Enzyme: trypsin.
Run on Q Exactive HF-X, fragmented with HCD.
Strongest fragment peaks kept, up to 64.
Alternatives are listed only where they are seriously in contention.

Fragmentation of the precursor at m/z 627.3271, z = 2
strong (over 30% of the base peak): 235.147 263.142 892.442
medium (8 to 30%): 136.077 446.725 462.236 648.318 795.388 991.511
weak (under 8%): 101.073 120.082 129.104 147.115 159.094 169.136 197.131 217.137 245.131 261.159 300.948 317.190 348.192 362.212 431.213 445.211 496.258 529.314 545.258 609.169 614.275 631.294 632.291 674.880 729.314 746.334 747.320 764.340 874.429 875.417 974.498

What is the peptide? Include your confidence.
VYVPFWNSNK (confidence 99%)

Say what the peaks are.
147.115	y1
261.159	y2
348.192	y3
462.236	y4
648.318	y5
795.388	y6
892.442	y7
446.725	y7²⁺
991.511	y8
496.258	y8²⁺
263.142	b2
362.212	b3
129.104	y1-H2O
445.211	y4-NH3
631.294	y5-NH3
874.429	y7-H2O
875.417	y7-NH3
245.131	b2-H2O
235.147	a2
169.136	int VP-CO
197.131	int VP
431.213	int PFW
545.258	int PFWN
632.291	int PFWNS
746.334	int PFWNSN
120.082	Imm-F
136.077	Imm-Y
159.094	Imm-W